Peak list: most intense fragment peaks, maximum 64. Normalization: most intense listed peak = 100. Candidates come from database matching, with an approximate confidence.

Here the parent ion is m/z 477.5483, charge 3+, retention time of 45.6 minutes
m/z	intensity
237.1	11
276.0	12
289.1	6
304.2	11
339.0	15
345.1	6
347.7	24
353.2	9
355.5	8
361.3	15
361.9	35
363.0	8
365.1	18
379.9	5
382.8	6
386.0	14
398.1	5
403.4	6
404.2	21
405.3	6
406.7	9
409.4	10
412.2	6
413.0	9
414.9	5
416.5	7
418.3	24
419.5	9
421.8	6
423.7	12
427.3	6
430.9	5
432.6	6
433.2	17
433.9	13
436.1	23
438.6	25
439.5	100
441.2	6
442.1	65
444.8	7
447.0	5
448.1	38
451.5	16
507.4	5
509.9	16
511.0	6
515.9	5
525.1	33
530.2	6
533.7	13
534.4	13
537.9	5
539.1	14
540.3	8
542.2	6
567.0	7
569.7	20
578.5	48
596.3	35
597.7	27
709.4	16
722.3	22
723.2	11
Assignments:
- 439.5: y11^3
- 578.5: y10^2
- 448.1: b11^3
- 596.3: y5
- 361.9: b6^2
- 525.1: y4
- 597.7: b10^2
- 418.3: b7^2
- 722.3: b6
- 365.1: y3
- 509.9: y9^2
- 709.4: y6
- 533.7: b9^2
- 423.7: y7^2
- 276.0: b2
- 723.2: b6 iso1
- 237.1: y2
- 409.4: b7-H2O^2
Best hit: DC[Carbamidomethyl]HTAHIAC[Carbamidomethyl]KFA
Posterior probability: 99%
Formula: C60H91N19O18S2 | Calculated monoisotopic mass: 1429.6231 Da | Mass error: -0.0 ppm | Intensity explained: 49% | Bonds covered: 10 of 11 | Neutral mass: 1429.623 Da | Termini: one end was not made by the enzyme | Residues the ladder does not order: T4-A5

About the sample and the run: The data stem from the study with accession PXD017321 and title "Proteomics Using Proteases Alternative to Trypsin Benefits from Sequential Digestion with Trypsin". Species of origin: Schizosaccharomyces pombe OY26. The sample: strain: oy26; material: whole cell lysate; extract: in-gel digest with AspN. Digestion was done with Asp-N. These are CID spectra acquired on LTQ Orbitrap Elite. MS2 resolution: low (0.5 m/z tolerance).